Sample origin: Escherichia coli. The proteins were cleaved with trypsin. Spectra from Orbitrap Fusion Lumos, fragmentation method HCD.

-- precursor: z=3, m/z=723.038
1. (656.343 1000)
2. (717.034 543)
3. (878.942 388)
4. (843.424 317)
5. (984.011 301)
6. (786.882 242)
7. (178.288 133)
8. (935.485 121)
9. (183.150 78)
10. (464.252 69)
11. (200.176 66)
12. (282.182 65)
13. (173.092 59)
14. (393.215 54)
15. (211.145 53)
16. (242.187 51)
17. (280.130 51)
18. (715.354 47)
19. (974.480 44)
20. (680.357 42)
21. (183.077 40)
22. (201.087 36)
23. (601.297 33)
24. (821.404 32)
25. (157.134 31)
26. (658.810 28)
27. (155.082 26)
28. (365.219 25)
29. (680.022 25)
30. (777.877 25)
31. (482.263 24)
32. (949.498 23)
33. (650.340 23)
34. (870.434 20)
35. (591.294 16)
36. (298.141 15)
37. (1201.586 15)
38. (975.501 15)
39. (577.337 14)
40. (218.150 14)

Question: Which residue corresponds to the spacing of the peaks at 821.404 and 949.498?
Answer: Delta = 128.094; match: lysine (K) (residue mass 128.095).

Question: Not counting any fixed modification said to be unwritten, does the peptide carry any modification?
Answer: Yes, specifically methylation on E7.

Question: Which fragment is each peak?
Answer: a2 = 173.092, b2-H2O = 183.077, internal PL-CO = 183.150, b2 = 201.087, internal PL = 211.145, y2 = 218.150, b3-H2O = 280.130, internal APL = 282.182, b3 = 298.141, b4-H2O = 393.215, b5-H2O = 464.252, b5 = 482.263, b6-H2O = 577.337, y5 = 591.294, y10++ = 601.297, y17+++ = 656.343, y11++ = 658.810, y18+++ = 680.022, y18+++ M+1 = 680.357, y12++ = 715.354, precursor-H2O+++ = 717.034, y13-H2O++ = 777.877, y13++ = 786.882, y7 = 821.404, y14++ = 843.424, y15-NH3++ = 870.434, y15++ = 878.942, y16++ = 935.485, y8 = 949.498, y17-NH3++ = 975.501, y17++ = 984.011, y10 = 1201.586

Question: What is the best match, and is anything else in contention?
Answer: EAPLAIE[Methyl]LDHDKVMNMQAK
How sure: fairly high